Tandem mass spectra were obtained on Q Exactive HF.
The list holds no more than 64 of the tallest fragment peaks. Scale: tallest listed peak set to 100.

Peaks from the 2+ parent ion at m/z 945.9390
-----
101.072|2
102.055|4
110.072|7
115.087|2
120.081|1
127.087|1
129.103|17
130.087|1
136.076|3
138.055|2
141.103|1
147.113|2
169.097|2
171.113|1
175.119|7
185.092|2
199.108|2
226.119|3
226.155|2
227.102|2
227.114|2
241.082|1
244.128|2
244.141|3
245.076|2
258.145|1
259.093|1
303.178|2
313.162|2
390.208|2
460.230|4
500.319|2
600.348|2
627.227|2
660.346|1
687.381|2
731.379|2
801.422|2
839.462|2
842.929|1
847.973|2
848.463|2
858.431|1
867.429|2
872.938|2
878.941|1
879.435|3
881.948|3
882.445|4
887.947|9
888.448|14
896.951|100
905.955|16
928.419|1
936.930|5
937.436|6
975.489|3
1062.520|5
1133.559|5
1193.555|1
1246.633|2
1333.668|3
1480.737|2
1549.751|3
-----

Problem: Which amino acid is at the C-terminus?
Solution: It is arginine (R).

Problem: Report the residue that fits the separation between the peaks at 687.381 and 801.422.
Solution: A residue mass of 114.043, that of asparagine (N), matches the observed gap of 114.041.

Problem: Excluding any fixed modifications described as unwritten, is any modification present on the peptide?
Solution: The answer is yes: phosphorylation on S3.

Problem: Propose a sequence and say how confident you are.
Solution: SRS(+79.97)FSLASSSNSPISQR
ID confidence: 98%

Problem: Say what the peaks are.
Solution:
101.072: imm(Q)
120.081: imm(F)
175.119: y1
185.092: SP internal
227.114: b2-NH3
244.141: b2
303.178: y2
313.162: b3-H3PO4
390.208: y3
460.230: b4-H3PO4
600.348: y5
627.227: b5-H2O
660.346: b6-H3PO4
687.381: y6
731.379: b7-H3PO4
801.422: y7
888.448: y8
896.951: precursor-H3PO4++
936.930: precursor-H2O++
937.436: precursor-NH3++
975.489: y9
1062.520: y10
1133.559: y11
1193.555: b12-H3PO4
1246.633: y12
1333.668: y13
1480.737: y14
1549.751: y15-H3PO4

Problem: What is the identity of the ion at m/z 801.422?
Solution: Ion: y7. m/z: 801.422. Corresponds to the last 7 residues (NSPISQR), charge 1+.

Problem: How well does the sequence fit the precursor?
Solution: A theoretical m/z of 945.9389 puts the error at +0.1 ppm.

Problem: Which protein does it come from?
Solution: Oxysterol-binding protein-related protein 11 (OSBPL11, Q9BXB4), residues 170 to 186.

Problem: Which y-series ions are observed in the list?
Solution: y1, y2, y3, y5, y6, y7, y8, y9, y10, y11, y12, y13 and y14.